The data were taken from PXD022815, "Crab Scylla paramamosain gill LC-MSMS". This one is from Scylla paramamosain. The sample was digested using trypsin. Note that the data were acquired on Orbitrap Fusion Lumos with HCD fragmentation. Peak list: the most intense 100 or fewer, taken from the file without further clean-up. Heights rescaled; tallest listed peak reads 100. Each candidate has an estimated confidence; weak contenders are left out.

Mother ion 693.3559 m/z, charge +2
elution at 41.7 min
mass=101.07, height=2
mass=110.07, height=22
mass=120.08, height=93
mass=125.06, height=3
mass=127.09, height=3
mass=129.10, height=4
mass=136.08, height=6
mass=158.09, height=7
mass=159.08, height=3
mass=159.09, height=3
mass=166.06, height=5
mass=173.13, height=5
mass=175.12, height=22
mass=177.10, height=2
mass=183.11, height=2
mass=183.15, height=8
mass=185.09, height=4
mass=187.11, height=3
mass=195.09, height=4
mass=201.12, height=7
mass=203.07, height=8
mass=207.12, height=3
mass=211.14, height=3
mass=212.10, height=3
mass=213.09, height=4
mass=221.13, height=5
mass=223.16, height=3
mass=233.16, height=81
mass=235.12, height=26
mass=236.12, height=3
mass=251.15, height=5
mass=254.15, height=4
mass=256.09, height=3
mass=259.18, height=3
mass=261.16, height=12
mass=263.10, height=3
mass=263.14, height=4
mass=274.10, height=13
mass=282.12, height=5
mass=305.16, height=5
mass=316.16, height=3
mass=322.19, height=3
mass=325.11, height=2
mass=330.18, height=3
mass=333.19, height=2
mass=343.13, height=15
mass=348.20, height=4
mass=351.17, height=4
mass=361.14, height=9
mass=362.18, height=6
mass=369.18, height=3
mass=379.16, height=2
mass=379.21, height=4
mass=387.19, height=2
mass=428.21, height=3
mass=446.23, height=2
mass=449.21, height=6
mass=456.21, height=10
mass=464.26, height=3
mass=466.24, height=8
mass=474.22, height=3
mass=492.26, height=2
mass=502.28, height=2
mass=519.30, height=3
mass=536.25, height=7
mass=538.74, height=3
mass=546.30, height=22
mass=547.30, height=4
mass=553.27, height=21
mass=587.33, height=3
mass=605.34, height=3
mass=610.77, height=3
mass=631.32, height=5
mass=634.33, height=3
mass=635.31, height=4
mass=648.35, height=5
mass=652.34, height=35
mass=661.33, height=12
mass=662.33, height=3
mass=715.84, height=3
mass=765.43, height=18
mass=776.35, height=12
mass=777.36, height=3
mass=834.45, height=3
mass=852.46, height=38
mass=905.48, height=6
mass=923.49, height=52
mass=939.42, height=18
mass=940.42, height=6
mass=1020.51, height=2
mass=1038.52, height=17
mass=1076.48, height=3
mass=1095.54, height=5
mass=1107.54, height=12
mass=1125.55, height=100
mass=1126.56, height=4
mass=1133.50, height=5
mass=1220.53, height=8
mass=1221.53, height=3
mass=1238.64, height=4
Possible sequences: {"FISDASIVSSGFR": 0.99}
PTMs: none
Formula: C62H96N16O20
Theoretical neutral mass: 1384.6987 Da
Protein: Cubilin (O3P69_001286, A0AAW0URK2)
Residues: 4171-4183
Peak labels:
ion	m/z
y1	175.12
y2	322.19
y3	379.21
y4	466.24
y5	553.27
y6	652.34
y7	765.43
y8	852.46
y9	923.49
y10	1038.52
y11	1125.55
y12	1238.64
b2	261.16
y1-17	158.09
y2-17	305.16
y3-17	362.18
y4-17	449.21
y5-17	536.25
y6-18	634.33
y6-17	635.31
y8-18	834.45
y9-18	905.48
y10-18	1020.51
y11-18	1107.54
b3-18	330.18
a2	233.16
int AS	159.08
int IS-28	173.13
int IS-18	183.11
int VS	187.11
int IS	201.12
int SD	203.07
int SDA-18	256.09
int SDA	274.10
int SDAS	361.14
int SSGF	379.16
int ISDA	387.19
Imm-F	120.08
y11 isotope	1126.56